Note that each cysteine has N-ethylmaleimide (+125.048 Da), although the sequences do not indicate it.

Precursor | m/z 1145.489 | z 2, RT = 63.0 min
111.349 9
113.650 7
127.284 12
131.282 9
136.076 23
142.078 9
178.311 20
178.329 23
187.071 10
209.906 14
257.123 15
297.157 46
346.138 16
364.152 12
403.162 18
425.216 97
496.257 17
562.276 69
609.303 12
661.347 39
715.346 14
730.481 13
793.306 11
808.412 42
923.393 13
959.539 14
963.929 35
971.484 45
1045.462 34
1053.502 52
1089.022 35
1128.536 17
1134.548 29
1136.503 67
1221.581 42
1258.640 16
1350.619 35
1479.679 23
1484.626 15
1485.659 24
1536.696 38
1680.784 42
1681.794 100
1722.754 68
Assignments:
136.076,imm. Y
346.138,b3-H2O
364.152,b3
403.162,b4-H2O
425.216,y3
562.276,y4
661.347,y5
808.412,y6
963.929,y16++
971.484,y7
1045.462,y17++
1134.548,y8
1136.503,prec-H2O++
1221.581,y9
1350.619,y10
1479.679,y11
1536.696,y12
1722.754,y14
Proposed sequence: EAYGFGEGEESYYFVHSYR (prob. 0.99)
Modifications: none
Molecular formula: C106H136N24O34
Cleavages seen: 13 of 18
Residues whose order the peaks leave open: E1-A2, G4-F5, G6-E7, S17-R19

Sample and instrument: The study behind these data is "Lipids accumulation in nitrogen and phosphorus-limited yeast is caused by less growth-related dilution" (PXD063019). Species in the dataset: Yarrowia lipolytica and Rhodotorula toruloides. Digestion: trypsin. Fragmentation was done with HCD.